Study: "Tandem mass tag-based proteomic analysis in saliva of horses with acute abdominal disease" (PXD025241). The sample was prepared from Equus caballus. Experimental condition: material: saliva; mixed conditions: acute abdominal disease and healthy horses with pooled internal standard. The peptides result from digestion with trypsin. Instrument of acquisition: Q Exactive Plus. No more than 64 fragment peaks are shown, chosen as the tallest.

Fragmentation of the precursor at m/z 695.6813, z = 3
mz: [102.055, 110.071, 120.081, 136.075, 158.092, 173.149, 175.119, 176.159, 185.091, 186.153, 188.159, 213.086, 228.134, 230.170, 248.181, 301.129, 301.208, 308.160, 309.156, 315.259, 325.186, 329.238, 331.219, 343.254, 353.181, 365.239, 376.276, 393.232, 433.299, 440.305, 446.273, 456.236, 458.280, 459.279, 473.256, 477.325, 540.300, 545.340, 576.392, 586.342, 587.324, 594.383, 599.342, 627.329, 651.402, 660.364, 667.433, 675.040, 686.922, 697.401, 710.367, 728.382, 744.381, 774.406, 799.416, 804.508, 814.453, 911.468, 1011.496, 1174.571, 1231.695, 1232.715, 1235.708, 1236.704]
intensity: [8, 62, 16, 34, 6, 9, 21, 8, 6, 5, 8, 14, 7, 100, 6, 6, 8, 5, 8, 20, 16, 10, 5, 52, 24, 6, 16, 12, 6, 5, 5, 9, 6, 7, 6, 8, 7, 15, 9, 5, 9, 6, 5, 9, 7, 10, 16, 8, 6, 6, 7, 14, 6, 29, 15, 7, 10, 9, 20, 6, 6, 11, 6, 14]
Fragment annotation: 175.119 = y1+, 446.273 = y4+, 545.340 = y5+, 660.364 = y6+, 774.406 = y7+, 911.468 = y8+, 456.236 = y8++, 393.232 = b1+, 540.300 = b2+, 627.329 = b3+, 728.382 = b4+, 799.416 = b5+, 1011.496 = b7+, 1174.571 = b8+, 158.092 = y1-NH3+, 710.367 = b4-H2O+, 365.239 = a1+, 599.342 = a3+, 110.071 = imm. H, 120.081 = imm. F, 136.075 = imm. Y, 230.170 = cleaved tag
Peptide call: [TMT6plex]-YFSTAPDYHNDVTGIR
Probability correct: 0.99
Modifications: a TMT 6/10/11-plex tag on the N-terminus; Theoretical neutral mass: 2084.0166 Da; Intensity explained: 50%; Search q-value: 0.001; Source protein: Jacalin-type lectin domain-containing protein (A0A3Q2I8J7); Protein positions: 73-88; Neutral mass: 2084.022 Da